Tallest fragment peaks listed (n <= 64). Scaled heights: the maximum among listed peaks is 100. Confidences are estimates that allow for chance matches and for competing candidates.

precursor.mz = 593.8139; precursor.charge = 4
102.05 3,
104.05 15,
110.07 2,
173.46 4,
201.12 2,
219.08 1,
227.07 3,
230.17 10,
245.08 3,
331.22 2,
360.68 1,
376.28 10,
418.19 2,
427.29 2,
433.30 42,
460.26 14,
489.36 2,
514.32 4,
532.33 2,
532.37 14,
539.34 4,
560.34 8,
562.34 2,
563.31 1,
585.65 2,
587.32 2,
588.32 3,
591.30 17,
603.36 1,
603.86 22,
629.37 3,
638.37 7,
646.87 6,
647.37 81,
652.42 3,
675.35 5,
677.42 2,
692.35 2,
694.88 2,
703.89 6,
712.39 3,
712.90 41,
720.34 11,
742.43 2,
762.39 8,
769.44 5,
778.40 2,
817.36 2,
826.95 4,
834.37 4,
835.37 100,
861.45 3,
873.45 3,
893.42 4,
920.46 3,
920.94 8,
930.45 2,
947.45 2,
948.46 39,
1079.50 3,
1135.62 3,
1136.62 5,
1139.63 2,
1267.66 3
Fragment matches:
b5 835.37
y8^2 647.37
y2 433.30
y9^2 712.90
b6 948.46
y7^2 603.86
b3 591.30
immonium M 104.05
b2 460.26
y3 532.37
b4 720.34
tag ion 230.17
y1 376.28
y6^2 560.34
b12^2 920.94
y8-H2O^2 638.37
y9-H2O^2 703.89
int. SK[+229.1629]DD 675.35
y10^2 769.44
int. SSK[+229.1629]-H2O 514.32
y11^2 826.95
int. ED 245.08
a6 920.46
immonium E 102.05
b7 1079.50
int. ED-H2O 227.07
int. K[+229.1629]DD 588.32
b5-H2O 817.36
int. SSK[+229.1629] 532.33
b6-H2O 930.45
a4 692.35
b1 331.22
a3 563.31
int. MS 219.08
Plausible peptides:
  [+229.1629]-TEMEDLMSSK[+229.1629]DDVGK[+229.1629] [confident, 99%]
PTMs: a TMT 6/10/11-plex tag on the N-terminus, a TMT 6/10/11-plex tag on K10 and a TMT 6/10/11-plex tag on K15; Calculated mass: 2371.2219 Da; Share of listed intensity explained: 86%; Source protein: Myosin-9 (MYH9, P35579); Protein positions: 1504-1518; Species: Homo sapiens

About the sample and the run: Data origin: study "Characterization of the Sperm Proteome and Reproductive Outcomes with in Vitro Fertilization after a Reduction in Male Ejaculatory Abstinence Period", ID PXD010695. The sample is from Homo sapiens. The sample: material: sperm from semen; clinical group: normal. Digestion protease: trypsin. For these measurements the instrument was Orbitrap Fusion and fragmentation was done by HCD.